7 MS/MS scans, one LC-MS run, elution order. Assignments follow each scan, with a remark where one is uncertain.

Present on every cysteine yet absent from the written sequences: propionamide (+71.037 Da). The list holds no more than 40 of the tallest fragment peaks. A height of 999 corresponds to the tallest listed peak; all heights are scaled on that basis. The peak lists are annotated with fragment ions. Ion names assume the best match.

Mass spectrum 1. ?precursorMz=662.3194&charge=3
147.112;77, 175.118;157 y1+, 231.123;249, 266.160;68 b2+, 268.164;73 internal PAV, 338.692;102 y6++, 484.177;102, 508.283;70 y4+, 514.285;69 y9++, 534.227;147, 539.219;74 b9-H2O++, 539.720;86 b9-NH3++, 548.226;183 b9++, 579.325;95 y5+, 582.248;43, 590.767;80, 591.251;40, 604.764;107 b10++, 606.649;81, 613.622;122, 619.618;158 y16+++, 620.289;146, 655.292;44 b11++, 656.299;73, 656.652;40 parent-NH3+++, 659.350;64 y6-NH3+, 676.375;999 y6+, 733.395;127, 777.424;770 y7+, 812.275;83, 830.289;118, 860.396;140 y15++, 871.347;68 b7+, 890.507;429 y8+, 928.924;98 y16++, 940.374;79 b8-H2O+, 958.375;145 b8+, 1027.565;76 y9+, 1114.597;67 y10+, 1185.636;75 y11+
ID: KHN(deam)NCMASHLTPAVYAR
How sure: toss-up
Could also be: KHNN(deam)CMASHLTPAVYAR (toss-up)
Organism: Homo sapiens

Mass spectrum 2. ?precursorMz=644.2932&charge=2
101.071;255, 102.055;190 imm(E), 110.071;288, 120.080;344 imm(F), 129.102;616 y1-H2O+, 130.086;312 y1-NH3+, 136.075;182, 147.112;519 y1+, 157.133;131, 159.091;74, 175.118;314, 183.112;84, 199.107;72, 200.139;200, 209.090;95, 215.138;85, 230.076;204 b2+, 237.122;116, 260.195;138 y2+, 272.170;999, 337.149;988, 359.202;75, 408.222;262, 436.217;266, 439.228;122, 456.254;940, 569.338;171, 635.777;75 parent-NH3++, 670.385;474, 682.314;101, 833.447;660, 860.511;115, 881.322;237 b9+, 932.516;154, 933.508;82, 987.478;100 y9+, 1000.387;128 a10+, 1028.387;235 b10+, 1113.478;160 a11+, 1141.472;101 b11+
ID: DNAGAATEEFIK and a sodium ion in place of a proton (+21.982 Da), position not fixed by the fragments
How sure: toss-up

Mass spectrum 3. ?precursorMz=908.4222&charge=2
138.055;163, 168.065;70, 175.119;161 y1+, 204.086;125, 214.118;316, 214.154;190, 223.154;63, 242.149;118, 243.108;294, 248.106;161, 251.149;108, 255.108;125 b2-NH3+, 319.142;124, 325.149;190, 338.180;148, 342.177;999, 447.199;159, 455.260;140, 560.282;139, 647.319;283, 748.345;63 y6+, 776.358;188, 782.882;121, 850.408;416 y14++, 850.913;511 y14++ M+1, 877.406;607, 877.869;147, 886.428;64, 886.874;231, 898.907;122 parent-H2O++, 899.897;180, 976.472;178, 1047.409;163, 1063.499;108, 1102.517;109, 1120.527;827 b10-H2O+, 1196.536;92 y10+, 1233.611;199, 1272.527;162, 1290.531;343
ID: DRYALTFAEAQEACR picked at isotope +1
How sure: likely

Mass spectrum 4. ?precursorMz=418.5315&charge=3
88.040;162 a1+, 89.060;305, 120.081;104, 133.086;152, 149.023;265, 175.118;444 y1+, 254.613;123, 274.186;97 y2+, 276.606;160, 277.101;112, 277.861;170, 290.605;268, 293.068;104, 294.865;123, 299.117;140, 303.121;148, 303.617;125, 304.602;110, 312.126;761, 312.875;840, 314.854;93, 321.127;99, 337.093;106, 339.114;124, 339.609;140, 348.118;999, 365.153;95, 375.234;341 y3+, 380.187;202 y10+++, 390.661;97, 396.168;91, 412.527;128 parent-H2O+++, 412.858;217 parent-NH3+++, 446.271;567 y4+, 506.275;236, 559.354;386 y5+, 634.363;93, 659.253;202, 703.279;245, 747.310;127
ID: DNLAQDLATVR, carrying a calcium ion in place of two protons (+37.947 Da) at an undetermined site
How sure: very likely
Organism: Homo sapiens

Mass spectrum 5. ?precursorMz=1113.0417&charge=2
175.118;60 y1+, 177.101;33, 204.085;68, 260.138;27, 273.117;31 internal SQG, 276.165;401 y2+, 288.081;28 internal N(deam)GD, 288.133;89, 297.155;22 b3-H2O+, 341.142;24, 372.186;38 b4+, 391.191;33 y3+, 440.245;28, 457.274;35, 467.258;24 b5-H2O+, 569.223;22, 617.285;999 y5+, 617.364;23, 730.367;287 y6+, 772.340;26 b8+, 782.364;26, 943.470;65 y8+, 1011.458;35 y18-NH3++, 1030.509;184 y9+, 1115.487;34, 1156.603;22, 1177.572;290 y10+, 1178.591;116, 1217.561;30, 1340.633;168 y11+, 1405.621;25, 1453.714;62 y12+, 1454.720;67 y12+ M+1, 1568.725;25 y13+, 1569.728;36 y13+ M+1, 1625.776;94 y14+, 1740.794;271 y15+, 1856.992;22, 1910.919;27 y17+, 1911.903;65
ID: VSQGLN(deam)GDLYFSNVLPEDTR
How sure: near certain
Modified residues: deamidation on N6
Mass error: +1.8 ppm
Backbone bonds with an ion: 15 of 19
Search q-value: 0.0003
Organism: Homo sapiens

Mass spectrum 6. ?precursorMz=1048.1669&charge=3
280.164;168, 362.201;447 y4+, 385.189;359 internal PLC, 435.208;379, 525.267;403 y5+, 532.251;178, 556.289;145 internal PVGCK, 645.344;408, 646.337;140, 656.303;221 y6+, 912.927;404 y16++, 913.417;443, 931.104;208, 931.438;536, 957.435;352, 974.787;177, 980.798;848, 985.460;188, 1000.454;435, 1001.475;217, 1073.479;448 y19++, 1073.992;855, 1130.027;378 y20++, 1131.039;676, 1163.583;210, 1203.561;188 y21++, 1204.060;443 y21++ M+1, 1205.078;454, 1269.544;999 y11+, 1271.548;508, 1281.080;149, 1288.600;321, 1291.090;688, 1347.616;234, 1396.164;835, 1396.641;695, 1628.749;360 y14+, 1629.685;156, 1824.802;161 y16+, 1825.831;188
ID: VSYPLCFIFSSPVGCKPEQQMMYAGSK picked at isotope +3
How sure: likely
Could also be: VSYPLCFIFSSPVGCKPEQ(deam)QMMYAGSK picked at isotope +2 (long shot); VSYPLCFIFSSPVGCKPEQQ(deam)MMYAGSK picked at isotope +2 (long shot)

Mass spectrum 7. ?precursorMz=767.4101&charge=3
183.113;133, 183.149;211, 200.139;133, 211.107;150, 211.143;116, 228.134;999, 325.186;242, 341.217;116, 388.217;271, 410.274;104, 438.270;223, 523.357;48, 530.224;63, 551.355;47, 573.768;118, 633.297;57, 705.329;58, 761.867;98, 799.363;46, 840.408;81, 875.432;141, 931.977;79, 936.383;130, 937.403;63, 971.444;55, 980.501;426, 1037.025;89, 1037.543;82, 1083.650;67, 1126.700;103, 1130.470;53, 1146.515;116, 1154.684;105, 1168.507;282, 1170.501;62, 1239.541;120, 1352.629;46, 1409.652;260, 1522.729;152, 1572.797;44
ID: none found

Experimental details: The sample was taken from Homo sapiens. Pathological Tau was isolated from post-mortem brain tissue of people with different tauopathies to find disease-specific molecular features. This subset compares progressive supranuclear palsy, corticobasal degeneration and Pick's disease in one brain region (Brodmann area 39). The digestion used trypsin. Fragmentation: HCD; instrument: Q Exactive HF.